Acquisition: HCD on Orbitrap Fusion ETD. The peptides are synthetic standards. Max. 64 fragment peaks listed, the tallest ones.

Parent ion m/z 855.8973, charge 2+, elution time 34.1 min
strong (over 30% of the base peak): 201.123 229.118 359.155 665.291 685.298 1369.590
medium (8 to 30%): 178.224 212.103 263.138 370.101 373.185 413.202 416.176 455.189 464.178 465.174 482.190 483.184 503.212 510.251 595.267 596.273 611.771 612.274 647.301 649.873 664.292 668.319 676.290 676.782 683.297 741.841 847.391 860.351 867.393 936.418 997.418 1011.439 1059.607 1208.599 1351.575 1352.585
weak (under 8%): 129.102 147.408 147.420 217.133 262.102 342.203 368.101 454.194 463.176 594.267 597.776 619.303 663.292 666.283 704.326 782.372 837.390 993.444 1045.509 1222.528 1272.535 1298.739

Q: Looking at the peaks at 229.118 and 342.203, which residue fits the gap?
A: A gap of 113.085 fits leucine or isoleucine (L/I), residue mass 113.084.

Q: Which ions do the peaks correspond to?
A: 262.102 is y2+, 359.155 is y3+, 416.176 is y4+, 503.212 is y5+, 666.283 is y6+, 860.351 is y8+, 997.418 is y9+, 1272.535 is y11+, 1369.590 is y12+, 685.298 is y12++, 741.841 is y13++, 229.118 is b2+, 342.203 is b3+, 1045.509 is b9+, 1208.599 is b10+, 782.372 is b14++, 1351.575 is y12-H2O+, 676.290 is y12-H2O++, 676.782 is y12-NH3++, 596.273 is b10-NH3++, 668.319 is b12-NH3++, 201.123 is a2+, 847.391 is p-NH3++, 212.103 is PN internal, 373.185 is PFQ internal, 510.251 is PFQH internal, 647.301 is PFQHH internal, 704.326 is PFQHHG internal, 1352.585 is y12-H2O+ isotope

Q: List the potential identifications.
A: DILPFQHHGYSGPNE
Reliability: 99%
Could also be: none

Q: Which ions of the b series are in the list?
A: b2, b3, b9, b10 and b14.

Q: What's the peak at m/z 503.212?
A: It is y5+ at m/z 503.212: the last 5 residues (SGPNE), charge 1+.